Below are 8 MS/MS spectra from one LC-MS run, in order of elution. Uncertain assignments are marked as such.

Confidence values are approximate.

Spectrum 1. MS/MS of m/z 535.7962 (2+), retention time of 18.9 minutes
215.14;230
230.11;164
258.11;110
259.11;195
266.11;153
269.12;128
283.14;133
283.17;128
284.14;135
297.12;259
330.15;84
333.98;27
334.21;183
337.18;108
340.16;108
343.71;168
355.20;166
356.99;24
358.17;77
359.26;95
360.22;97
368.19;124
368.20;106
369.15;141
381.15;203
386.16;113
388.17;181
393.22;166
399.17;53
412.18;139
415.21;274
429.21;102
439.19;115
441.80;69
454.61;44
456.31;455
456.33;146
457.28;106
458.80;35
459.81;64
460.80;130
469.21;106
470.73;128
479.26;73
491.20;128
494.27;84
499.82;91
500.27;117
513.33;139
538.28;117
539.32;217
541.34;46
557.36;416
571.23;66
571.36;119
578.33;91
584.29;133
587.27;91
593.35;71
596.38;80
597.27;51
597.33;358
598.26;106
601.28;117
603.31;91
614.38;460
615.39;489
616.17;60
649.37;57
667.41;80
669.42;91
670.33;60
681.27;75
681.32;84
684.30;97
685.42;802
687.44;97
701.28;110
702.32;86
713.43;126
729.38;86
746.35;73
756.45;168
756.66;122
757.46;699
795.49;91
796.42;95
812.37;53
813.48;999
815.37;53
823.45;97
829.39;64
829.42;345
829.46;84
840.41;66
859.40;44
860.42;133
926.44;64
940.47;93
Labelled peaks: 359.26 is y3 +VIK, 456.31 is y4 +P, 557.36 is y5 +T, 614.38 is y6 +G, 685.42 is y7 +A, 756.45 is y8 +A, 813.48 is y9 +G, 258.11 is b3 +GAE, 386.16 is b5 +GA, 596.38 is y6-H2O, 667.41 is y7-H2O, 334.21 is y7-H2O^2+, 795.49 is y9-H2O, 297.12 is b4-H2O, 439.19 is b6-H2O, 597.27 is b8-H2O, 230.11 is a3, 358.17 is a5
Peptide: GAEGAAGTPVIK (secure)

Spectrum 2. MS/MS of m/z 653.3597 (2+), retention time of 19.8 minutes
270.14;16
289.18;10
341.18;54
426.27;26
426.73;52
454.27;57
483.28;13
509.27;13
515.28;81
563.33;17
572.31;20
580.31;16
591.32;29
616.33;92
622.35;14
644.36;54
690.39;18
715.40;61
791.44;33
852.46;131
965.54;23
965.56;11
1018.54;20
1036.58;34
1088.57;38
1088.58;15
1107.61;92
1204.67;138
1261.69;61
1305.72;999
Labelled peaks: 289.18 is y3 +AAK, 515.28 is y5 +PE, 616.33 is y6 +T, 715.40 is y7 +V, 852.46 is y8 +H, 426.73 is y8^2+, 965.54 is y9 +I, 483.28 is y9^2+, 1036.58 is y10 +A, 1107.61 is y11 +A, 1204.67 is y12 +P, 270.14 is b3 +TPA, 341.18 is b4 +A, 454.27 is b5 +I, 591.32 is b6 +H, 690.39 is b7 +V, 791.44 is b8 +T, 509.27 is b10^2+ +PE, 1088.57 is b11 +A, 580.31 is b12^2+ +A, 426.27 is a5, 563.33 is a6, 644.36 is p-H2O^2+, 1305.72 is p
Peptide: TPAAIHVTPEAAK (secure)

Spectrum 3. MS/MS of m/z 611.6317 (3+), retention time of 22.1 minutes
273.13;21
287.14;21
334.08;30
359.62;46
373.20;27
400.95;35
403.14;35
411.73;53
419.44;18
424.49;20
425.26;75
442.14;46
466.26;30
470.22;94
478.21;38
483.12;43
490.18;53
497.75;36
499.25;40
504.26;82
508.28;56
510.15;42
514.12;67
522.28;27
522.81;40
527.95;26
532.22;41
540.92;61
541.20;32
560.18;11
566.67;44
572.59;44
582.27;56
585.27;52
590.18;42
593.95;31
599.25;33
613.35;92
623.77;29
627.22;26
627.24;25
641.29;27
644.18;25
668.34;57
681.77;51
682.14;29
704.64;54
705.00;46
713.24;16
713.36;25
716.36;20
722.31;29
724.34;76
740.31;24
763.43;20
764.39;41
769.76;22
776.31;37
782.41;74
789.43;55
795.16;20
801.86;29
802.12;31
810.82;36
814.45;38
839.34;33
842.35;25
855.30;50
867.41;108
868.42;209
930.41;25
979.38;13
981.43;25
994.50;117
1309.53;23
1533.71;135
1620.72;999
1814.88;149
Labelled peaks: 425.26 is y3 +LHR, 782.41 is y6 +VEE, 994.50 is y8 +PD, 497.75 is y8^2+, 1533.71 is y13, 1620.72 is y14 +S, 867.41 is y15^2+ +L, 801.86 is y14-H2O^2+, 403.14 is int(SAED)
Peptide: VLSSAEDHPDVEELHR (probable)

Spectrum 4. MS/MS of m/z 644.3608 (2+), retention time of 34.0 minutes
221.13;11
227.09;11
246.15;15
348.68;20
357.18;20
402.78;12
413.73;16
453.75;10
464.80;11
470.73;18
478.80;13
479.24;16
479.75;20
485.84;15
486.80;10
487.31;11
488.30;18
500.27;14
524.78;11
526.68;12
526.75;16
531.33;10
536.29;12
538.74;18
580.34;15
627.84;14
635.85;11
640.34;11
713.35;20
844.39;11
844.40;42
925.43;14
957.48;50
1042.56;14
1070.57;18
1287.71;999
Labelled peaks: 486.80 is y8^2+, 713.35 is b6, 357.18 is b6^2+, 844.40 is b7 +M, 957.48 is b8 +L, 479.24 is b8^2+, 1070.57 is b9 +L, 470.73 is b8-NH3^2+, 635.85 is p-NH3^2+, 1287.71 is p
Peptide: EADRLQMLLAK (probable)

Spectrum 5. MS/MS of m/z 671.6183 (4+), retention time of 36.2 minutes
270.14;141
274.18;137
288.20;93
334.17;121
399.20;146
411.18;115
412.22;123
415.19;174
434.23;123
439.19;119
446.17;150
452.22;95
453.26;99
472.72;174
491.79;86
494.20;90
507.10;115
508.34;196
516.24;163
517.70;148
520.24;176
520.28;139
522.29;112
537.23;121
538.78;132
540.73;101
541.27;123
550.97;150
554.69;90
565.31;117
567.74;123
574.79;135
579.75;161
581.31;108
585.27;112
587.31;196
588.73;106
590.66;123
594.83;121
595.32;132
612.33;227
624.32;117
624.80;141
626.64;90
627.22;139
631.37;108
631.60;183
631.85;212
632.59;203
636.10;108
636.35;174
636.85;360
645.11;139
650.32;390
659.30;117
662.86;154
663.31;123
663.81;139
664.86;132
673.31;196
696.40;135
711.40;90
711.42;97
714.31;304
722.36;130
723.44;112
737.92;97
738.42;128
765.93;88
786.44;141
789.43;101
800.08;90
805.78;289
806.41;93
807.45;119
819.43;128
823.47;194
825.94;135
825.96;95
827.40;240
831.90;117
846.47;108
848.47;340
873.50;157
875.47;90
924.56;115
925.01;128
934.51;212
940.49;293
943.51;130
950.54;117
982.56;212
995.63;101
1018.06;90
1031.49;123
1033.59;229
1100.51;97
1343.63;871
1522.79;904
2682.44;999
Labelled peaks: 585.27 is y5, 714.31 is y6 +E, 827.40 is y7 +L, 940.49 is y8 +L, 520.28 is y9^2+ +V, 1522.79 is y14, 825.94 is y15^2+ +K, 550.97 is y15^3+, 875.47 is y16^2+ +V, 925.01 is y17^2+ +V, 636.10 is y24^4+, 399.20 is b5, 722.36 is b8 +SHV, 934.51 is b10 +IV, 1033.59 is b11 +V, 636.35 is y24^4+ isotope
Peptide: AAQGASHVIVVKPGESLVLLESHEGR (probable)

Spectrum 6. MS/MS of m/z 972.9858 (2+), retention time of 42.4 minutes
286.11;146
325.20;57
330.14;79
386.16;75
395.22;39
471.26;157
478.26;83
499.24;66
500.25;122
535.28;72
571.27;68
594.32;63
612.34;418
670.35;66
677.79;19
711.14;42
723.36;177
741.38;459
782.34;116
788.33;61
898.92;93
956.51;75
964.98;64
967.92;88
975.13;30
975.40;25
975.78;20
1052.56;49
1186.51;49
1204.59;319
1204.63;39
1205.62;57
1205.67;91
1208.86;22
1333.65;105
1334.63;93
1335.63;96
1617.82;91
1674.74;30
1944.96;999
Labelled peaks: 535.28 is y5, 1204.59 is y11, 1333.65 is y12 +E, 612.34 is b6, 741.38 is b7 +E, 594.32 is b6-H2O, 723.36 is b7-H2O, 1944.96 is p
Peptide: EAQGLIEPELGWSASTTR (uncertain)

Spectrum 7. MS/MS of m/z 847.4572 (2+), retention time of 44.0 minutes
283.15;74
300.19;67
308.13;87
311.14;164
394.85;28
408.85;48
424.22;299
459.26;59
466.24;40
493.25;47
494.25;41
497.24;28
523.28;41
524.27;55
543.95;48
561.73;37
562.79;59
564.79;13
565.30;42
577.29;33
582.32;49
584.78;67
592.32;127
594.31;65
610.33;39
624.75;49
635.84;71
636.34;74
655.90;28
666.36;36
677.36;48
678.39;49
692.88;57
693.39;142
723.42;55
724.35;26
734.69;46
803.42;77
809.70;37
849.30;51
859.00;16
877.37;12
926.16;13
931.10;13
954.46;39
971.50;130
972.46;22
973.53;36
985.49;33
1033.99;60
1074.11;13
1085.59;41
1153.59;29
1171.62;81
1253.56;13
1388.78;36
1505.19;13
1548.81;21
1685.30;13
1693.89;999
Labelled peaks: 524.27 is y4, 666.36 is y6 +AA, 971.50 is y9 +PAH, 1171.62 is y11 +SL, 635.84 is y12^2+ +V, 311.14 is b2 +FY, 424.22 is b3 +L, 523.28 is b4 +V, 610.33 is b5 +S, 723.42 is b6 +L, 577.29 is y5-H2O, 954.46 is y9-NH3, 1153.59 is y11-H2O, 592.32 is b5-H2O, 283.15 is a2, 1693.89 is p, 636.34 is y12^2+ isotope
Peptide: FYLVSLPAHAAFETK (probable)

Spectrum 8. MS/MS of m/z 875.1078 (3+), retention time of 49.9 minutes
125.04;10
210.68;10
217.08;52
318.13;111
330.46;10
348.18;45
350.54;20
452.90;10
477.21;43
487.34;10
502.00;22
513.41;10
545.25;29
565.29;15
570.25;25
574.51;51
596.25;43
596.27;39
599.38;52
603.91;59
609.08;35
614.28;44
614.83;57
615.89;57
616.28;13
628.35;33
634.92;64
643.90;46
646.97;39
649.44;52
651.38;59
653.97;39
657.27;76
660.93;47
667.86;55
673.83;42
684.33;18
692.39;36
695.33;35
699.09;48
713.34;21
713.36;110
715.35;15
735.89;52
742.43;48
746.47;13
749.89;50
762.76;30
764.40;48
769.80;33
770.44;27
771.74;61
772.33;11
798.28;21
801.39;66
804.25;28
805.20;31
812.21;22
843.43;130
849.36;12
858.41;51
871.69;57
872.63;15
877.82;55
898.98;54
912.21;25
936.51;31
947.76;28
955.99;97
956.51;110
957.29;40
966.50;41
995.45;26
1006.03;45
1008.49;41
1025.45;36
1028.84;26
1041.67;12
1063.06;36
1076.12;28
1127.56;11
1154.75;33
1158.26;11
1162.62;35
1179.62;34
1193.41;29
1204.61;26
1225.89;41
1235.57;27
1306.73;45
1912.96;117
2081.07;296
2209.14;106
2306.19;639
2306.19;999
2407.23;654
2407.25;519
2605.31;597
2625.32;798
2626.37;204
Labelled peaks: 667.86 is y11^2+, 898.98 is y15^2+, 955.99 is y16^2+ +N, 2081.07 is y18 +AV, 2209.14 is y19 +Q, 2306.19 is y20 +P, 2407.25 is y21 +T, 217.08 is b2 +TD, 318.13 is b3 +T, 614.28 is b6 +PQA, 713.34 is b7 +V, 596.27 is b6-H2O, 695.33 is b7-H2O
Peptide: TDTPQAVNLADYRPFPFAIETTR (probable)

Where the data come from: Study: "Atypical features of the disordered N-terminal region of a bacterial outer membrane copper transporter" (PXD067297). Sample source (organism): Caulobacter vibrioides NA1000. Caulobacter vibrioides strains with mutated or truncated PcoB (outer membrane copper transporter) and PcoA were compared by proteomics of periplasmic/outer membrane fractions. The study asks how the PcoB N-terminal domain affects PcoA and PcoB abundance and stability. Sample conditions: strain: NA1000; medium: PYE. Digested with trypsin. Instrument of acquisition: timsTOF Pro.